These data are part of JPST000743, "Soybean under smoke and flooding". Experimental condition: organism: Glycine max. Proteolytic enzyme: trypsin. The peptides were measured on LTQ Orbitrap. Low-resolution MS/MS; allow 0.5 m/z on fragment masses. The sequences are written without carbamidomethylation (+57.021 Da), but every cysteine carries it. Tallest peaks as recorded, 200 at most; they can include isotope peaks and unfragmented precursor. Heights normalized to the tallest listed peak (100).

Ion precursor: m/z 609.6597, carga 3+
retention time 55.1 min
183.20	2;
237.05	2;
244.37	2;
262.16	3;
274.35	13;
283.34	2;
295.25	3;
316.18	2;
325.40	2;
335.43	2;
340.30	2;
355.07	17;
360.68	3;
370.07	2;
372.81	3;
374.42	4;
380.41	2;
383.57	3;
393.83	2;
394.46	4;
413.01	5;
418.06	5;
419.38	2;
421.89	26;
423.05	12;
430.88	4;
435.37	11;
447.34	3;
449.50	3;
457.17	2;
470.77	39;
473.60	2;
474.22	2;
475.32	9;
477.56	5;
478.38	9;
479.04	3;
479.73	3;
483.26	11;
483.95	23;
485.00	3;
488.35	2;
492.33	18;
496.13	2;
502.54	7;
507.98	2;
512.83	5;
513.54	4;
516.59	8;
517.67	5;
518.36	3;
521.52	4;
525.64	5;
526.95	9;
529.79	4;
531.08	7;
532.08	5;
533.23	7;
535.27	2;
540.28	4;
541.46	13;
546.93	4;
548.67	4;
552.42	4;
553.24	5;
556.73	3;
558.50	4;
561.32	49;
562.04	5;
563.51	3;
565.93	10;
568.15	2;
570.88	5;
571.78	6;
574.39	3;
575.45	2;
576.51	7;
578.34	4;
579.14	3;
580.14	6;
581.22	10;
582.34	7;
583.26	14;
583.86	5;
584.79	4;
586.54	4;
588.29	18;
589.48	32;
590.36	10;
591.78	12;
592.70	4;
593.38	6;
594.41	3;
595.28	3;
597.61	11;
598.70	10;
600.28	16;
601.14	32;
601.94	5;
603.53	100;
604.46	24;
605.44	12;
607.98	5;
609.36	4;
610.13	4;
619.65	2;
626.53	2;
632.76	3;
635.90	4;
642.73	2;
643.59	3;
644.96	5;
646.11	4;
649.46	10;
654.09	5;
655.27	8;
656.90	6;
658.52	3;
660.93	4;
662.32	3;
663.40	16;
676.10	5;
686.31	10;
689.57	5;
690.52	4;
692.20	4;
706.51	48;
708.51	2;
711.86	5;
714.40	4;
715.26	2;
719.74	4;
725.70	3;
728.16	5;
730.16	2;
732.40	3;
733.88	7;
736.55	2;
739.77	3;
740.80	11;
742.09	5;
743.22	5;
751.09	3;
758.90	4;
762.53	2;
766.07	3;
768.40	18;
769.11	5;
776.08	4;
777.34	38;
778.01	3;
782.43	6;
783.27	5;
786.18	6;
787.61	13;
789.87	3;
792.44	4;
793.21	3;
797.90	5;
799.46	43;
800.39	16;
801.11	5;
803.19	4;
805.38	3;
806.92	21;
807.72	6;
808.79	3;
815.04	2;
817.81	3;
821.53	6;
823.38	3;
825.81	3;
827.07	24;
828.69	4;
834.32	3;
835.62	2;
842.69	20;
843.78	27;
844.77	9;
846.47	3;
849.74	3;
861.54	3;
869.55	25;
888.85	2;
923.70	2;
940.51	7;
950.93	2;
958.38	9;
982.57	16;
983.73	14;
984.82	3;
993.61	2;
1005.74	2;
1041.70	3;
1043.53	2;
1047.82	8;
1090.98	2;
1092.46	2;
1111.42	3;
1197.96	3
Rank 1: TLTSLNGVTAYGFDLVR, probability 0.99
Precursor error: -0.1 ppm
Matched intensity: 30%
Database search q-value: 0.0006
Neutral mass: 1825.957 Da
Order taken from the database: T1-L2, S4-T9, D14-L15
Identified fragments: y2 (274.35), b3 (316.18), y7²⁺ or b9-H2O²⁺ (435.37), y8²⁺ (470.77), b11²⁺ (561.32), b12²⁺ (589.48), prec-H2O³⁺ (603.53), y5 (649.46), b13²⁺ (663.40), y6 (706.51), b15-H2O²⁺ or b8-H2O (768.40), b15²⁺ (777.34), y15²⁺ (806.92), b16²⁺ (827.07), y7 (869.55), b10 (958.38)